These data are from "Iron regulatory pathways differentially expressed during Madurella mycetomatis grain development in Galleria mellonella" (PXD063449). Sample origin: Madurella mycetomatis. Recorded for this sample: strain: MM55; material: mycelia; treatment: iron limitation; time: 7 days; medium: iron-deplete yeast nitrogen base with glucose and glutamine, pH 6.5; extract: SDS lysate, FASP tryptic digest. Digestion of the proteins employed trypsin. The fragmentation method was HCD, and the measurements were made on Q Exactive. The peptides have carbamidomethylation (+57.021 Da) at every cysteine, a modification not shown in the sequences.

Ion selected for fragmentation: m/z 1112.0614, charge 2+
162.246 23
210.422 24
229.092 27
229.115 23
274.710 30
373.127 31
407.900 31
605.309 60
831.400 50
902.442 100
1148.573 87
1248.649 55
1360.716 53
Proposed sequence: TAAYNAAAELVFVAPETMTPR
Conf.: strong
Modified residues: none | Formula: C99H155N25O31S | Theoretical neutral mass: 2222.1042 Da | Error: +1.8 ppm | Bonds covered: 5 of 20 | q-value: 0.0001 | From protein: eIF-2-alpha kinase activator GCN1 (MMYC01_202657, A0A175WD14) | Location: 744-764 | Observed mass: 2222.108 Da
Identified fragments: 902.442 is y8, 1148.573 is y10, 605.309 is y5, 1360.716 is y12, 831.400 is y7